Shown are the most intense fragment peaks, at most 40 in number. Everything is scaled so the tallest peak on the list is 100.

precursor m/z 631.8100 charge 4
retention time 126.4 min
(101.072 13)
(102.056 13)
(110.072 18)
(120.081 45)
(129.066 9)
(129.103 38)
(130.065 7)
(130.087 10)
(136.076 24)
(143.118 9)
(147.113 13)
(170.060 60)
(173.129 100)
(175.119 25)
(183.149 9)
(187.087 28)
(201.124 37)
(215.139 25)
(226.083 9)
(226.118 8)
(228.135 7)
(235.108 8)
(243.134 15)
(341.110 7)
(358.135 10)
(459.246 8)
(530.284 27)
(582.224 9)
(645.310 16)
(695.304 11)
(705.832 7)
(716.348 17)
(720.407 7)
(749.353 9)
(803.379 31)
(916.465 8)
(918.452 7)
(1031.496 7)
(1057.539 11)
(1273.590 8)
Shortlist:
#1 SLLENDQLLSHGGQDLSADAFHR selected as M+1 (prob. 60%)
#2 SLLEN(deam)DQLLSHGGQDLSADAFHR (prob. 15%)
#3 SLLENDQ(deam)LLSHGGQDLSADAFHR (prob. 10%)
From protein: Tuftelin-interacting protein 11 (TFIP11, Q9UBB9) | Organism: Homo sapiens
Interpreted peaks, taking the likeliest candidate: immonium Q (101.072) | immonium E (102.056) | immonium H (110.072) | immonium F (120.081) | a2 (173.129) | y1 (175.119) | b2 (201.124) | int. LE-CO (215.139) | int. LE (243.134) | int. NDQ (358.135) | y3 (459.246) | y4 (530.284) | y5 (645.310) | y13++ (705.832) | y6 (716.348) | y14++ (749.353) | y7 (803.379) | y8 (916.465) | y9 (1031.496) | y12 (1273.590)

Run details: Derived from Homo sapiens. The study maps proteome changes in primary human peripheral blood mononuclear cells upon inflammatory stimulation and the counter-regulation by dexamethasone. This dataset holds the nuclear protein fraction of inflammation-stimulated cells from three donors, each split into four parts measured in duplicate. Nuclear protein extraction from stimulated PBMCs, tryptic digestion, LC-MS/MS on a Q Exactive high-resolution mass spectrometer. Recorded for this sample: material: peripheral blood mononuclear cells; treatment: inflammatory stimulation; extract: nuclear proteins; method: Q Exactive LC-MS/MS. The digesting enzyme was trypsin. Spectra were acquired by HCD fragmentation.